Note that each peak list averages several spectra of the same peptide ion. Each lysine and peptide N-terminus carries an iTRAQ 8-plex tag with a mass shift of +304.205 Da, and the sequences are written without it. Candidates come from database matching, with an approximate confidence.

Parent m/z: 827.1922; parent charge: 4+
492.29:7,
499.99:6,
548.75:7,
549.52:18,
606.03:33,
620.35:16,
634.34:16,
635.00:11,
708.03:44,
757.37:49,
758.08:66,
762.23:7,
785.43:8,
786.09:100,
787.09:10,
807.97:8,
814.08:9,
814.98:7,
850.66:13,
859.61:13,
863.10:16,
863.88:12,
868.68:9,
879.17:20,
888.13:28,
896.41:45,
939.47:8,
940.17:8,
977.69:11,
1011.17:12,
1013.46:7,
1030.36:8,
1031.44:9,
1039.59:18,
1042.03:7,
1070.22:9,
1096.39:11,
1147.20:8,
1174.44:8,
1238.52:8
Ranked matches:
#1 EVGEHAAVLGFVGAPWTIATYIVEGGTTR: good, 90%
Mods: only the fixed ones
From protein: Uroporphyrinogen decarboxylase 1, chloroplastic (HEME1, Q93ZB6)
Taxon: Arabidopsis thaliana
Order not shown by the fragments: E1-A7, A14-T17, T20-V23, E24-R29
Peak labels:
b7 2+: 499.99
y10 2+: 548.75
b8 2+: 549.52
b9 2+: 606.03
y6: 620.35
b10 2+: 634.34
b11 2+: 708.03
b12 2+: 757.37
b13 2+: 786.09
y16-H2O 2+: 859.61
y16 2+: 868.68
y17-H2O 2+: 888.13
y19-H2O 2+: 1011.17
b17 2+: 1013.46
y20-H2O 2+: 1039.59
b18 2+: 1070.22
y10 or y21-H2O 2+: 1096.39
b20-H2O 2+: 1147.20

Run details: Source organism: Arabidopsis thaliana. Fragmentation was done with CID. Fragments were measured at unit resolution, so match them within 0.5 m/z.